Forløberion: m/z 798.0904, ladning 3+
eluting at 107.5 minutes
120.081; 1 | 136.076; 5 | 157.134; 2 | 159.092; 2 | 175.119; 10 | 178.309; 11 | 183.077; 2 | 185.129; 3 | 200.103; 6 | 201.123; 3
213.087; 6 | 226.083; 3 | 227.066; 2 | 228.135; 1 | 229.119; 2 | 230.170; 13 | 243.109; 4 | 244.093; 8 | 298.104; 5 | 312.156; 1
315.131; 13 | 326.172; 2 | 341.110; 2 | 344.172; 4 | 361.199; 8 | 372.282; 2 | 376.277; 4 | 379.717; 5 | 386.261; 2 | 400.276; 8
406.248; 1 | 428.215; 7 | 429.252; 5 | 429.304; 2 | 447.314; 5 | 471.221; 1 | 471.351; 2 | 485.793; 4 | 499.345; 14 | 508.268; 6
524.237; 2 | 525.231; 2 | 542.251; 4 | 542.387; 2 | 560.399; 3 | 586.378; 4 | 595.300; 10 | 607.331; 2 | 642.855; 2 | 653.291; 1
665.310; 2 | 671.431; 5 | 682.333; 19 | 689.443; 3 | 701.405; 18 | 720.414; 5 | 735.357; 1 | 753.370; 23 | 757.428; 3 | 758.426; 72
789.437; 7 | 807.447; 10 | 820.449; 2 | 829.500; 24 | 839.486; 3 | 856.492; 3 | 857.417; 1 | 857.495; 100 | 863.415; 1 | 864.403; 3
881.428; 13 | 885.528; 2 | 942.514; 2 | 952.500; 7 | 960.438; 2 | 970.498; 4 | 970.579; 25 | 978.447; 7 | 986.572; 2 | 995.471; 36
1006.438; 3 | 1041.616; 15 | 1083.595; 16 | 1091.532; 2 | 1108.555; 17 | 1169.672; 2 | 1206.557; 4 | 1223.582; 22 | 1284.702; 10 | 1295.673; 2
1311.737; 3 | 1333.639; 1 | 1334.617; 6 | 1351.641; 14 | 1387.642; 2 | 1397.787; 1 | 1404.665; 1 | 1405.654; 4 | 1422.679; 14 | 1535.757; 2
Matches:
#1 [+229.1629]-GLVSDGVIAQDINQASSFWR [99%]
Modified residues: a TMT 6/10/11-plex tag on the N-terminus
Molecular formula: C103[13C]4H167N28[15N]O33
Calculated monoisotopic mass: 2391.2386 Da
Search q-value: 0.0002
Measured neutral mass: 2391.249 Da
Residues whose order the peaks leave open: G1-L2
Annotated peaks:
120.081 → Imm-F
157.134 → internal IA-CO
159.092 → Imm-W
175.119 → y1
185.129 → internal IA
200.103 → internal AQ
201.123 → internal DI-CO
228.135 → internal IN
229.119 → internal DI
230.170 → cleaved tag
243.109 → internal NQ
244.093 → internal QD
315.131 → internal AQD
344.172 → y2-NH3
361.199 → y2
372.282 → a2
400.276 → b2
428.215 → internal IAQD
471.221 → internal QDIN
471.351 → a3
499.345 → b3
508.268 → y3
586.378 → b4
595.300 → y4
665.310 → y5-NH3
682.333 → y5
701.405 → b5
735.357 → y6-H2O
753.370 → y6
758.426 → b6
829.500 → a7
839.486 → b7-H2O
857.495 → b7
863.415 → y7-H2O
864.403 → y7-NH3
881.428 → y7
970.579 → b8
978.447 → y8-NH3
995.471 → y8
1041.616 → b9
1091.532 → y9-NH3
1108.555 → y9
1169.672 → b10
1206.557 → y10-NH3
1223.582 → y10
1284.702 → b11
1333.639 → y11-H2O
1334.617 → y11-NH3
1351.641 → y11
1397.787 → b12
1404.665 → y12-H2O
1405.654 → y12-NH3
1422.679 → y12
1535.757 → y13

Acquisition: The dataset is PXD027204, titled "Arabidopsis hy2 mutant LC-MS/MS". The sample was obtained from Arabidopsis thaliana. Sample conditions: strain: Col-4; material: seedlings; genotype: wild type; medium: half-strength Murashige and Skoog, 1% sucrose, agar; fraction: 5. Digestion protease: trypsin. The peptide ions were fragmented by HCD; the mass spectrometer was Orbitrap Fusion Lumos.